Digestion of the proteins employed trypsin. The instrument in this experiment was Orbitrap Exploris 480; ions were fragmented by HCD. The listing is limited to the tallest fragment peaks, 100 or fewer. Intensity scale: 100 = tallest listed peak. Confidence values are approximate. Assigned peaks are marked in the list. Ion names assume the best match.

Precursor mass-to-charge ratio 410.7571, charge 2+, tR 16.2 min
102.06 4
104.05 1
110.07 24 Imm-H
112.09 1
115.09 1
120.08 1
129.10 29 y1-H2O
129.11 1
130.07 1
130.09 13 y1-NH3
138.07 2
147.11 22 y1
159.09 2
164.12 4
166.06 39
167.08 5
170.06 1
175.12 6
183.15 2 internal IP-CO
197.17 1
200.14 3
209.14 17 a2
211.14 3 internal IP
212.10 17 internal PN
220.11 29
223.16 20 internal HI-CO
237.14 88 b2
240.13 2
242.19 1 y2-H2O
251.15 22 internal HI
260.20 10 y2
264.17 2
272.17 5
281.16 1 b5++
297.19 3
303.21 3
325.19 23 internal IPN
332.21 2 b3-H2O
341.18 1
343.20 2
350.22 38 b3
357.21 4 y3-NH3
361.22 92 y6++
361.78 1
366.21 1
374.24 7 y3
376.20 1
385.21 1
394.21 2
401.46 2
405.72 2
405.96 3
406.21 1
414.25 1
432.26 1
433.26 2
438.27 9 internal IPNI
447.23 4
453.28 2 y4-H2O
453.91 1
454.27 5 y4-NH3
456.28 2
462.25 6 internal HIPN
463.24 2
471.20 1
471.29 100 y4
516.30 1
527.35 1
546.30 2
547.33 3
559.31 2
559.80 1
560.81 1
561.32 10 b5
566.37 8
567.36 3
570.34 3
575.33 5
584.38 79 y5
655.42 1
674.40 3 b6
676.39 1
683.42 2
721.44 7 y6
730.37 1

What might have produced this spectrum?
VHIPNIK
Chance of being right: 0.99

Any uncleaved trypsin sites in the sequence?
None present.

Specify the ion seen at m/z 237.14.
At m/z 237.14: b2, corresponding to the first 2 residues (VH), charge 1+.